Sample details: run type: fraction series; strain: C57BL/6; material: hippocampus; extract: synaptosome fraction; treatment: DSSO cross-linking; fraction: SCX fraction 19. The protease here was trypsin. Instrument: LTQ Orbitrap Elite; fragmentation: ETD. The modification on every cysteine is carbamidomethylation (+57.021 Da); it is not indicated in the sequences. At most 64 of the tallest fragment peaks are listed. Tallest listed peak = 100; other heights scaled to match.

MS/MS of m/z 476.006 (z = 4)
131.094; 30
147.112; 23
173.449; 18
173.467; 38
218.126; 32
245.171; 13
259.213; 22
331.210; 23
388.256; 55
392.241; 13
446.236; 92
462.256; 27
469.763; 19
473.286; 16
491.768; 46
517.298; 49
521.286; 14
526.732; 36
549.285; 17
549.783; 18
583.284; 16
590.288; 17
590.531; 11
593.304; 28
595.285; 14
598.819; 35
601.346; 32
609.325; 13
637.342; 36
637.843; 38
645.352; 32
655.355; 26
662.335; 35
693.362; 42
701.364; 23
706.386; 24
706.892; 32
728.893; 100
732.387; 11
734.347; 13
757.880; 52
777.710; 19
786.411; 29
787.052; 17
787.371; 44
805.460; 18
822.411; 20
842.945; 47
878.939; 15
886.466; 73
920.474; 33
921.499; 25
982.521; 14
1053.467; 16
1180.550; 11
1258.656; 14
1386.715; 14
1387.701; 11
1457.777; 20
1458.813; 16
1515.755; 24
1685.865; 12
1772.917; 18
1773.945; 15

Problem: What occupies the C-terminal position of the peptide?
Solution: Lysine, K.

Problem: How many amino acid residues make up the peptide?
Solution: Peptide length = 16 residues.

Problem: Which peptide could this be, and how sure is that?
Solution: KLEEQSLHDVLFDLSK
Est. probability: 0.99

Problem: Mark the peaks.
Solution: z1 (131.094), y1 (147.112), z2 (218.126), c2 (259.213), z3 (331.210), c3 (388.256), z4 (446.236), y4 (462.256), c8++ (491.768), c4 (517.298), c9++ (549.285), c9++ M+1 (549.783), z5 (593.304), c10++ (598.819), y5 (609.325), c5 (645.352), c11++ (655.355), z12++ (693.362), z6 (706.386), c12++ (728.893), c6 (732.387), z13++ (757.880), c13++ (786.411), z7 (805.460), z14++ (822.411), c14++ (842.945), z15++ (878.939), c15++ (886.466), z8 (920.474), c8 (982.521), z12+H (1386.715)

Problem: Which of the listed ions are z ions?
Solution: z1, z2, z3, z4, z5, z6, z7, z8, z12, z13, z14 and z15.